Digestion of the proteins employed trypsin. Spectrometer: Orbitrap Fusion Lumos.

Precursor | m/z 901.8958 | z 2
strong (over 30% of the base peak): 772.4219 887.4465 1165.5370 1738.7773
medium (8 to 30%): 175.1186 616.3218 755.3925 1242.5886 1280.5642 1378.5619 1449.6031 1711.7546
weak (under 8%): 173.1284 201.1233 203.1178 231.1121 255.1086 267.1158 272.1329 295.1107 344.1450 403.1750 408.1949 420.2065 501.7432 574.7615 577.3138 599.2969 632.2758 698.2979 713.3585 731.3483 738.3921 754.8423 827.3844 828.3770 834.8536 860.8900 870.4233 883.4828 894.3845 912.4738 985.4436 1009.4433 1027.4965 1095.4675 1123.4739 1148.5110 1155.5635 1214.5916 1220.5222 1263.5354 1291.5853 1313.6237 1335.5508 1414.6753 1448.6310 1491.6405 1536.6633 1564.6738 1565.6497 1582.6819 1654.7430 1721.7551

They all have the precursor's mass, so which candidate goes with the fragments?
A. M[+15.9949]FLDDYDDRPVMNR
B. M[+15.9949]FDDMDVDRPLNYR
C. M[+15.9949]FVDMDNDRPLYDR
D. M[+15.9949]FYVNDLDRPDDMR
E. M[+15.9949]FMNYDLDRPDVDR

M[+15.9949]FLDDYDDRPVMNR, labeled A. Matches (b and y ions) = 13 for A, 4 for B, 4 for C, 4 for D and 4 for E.

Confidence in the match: 0.99
Ion assignments:
887.4465: y7
772.4219: y6
1165.5370: y9
1280.5642: y10
616.3218: y5
755.3925: y6-17
175.1186: y1
1378.5619: y11-17
985.4436: y8-17
231.1121: b2-64
1148.5110: y9-17
828.3770: y13(2+)
267.1158: a2
272.1329: y2-17
1123.4739: b9-64
599.2969: y5-17
1263.5354: y10-17
420.2065: y3
1491.6405: y12-17
870.4233: y7-17
754.8423: y12(2+)
1564.6738: b13-64
1220.5222: b10-64
295.1107: b2
698.2979: y11(2+)
344.1450: int LDD
408.1949: b3
501.7432: y8(2+)
632.2758: y10-17(2+)
574.7615: y9-17(2+)
403.1750: y3-17